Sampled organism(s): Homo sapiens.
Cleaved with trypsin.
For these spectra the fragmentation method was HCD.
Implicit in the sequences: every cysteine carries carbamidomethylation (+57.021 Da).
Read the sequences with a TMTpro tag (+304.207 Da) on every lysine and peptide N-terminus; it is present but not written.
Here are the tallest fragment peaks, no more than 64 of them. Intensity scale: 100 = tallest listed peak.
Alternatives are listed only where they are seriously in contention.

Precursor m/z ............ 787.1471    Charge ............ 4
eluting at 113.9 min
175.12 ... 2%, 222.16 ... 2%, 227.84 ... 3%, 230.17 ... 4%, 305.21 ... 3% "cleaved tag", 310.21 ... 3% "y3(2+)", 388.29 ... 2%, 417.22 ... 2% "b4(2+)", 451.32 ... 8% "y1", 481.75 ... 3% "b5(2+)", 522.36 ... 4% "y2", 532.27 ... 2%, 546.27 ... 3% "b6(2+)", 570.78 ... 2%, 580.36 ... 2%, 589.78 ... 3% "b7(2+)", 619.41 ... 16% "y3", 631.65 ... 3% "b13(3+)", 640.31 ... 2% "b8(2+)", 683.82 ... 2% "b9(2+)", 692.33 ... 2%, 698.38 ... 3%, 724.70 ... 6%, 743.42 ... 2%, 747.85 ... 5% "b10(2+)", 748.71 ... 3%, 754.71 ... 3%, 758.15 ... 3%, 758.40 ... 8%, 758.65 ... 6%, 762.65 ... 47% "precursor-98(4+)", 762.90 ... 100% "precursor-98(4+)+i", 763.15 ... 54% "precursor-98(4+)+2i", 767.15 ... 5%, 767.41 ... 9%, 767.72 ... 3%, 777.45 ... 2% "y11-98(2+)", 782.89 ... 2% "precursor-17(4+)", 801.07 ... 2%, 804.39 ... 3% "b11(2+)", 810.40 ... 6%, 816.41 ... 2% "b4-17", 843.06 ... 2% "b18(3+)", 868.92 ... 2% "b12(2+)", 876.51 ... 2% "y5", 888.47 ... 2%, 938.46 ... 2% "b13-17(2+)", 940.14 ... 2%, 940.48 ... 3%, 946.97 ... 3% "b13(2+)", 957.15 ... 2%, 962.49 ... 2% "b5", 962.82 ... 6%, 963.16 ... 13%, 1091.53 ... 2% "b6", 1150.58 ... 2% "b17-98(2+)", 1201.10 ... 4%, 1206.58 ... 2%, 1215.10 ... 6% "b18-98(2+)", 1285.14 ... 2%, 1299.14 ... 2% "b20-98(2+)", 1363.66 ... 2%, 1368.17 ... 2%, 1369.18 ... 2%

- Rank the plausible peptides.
  RNEEEESTSQIERPLS(+79.97)QEPAK
Estimated confidence: 0.99

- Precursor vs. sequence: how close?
  Error in ppm: +0.2 (calculated m/z 787.1469).

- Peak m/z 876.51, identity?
  The ion observed at m/z 876.51 is y5. It represents the last 5 residues (QEPAK), charge 1+.

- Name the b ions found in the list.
  b4, b5, b6, b7, b8, b9, b10, b11, b12, b13 and b18.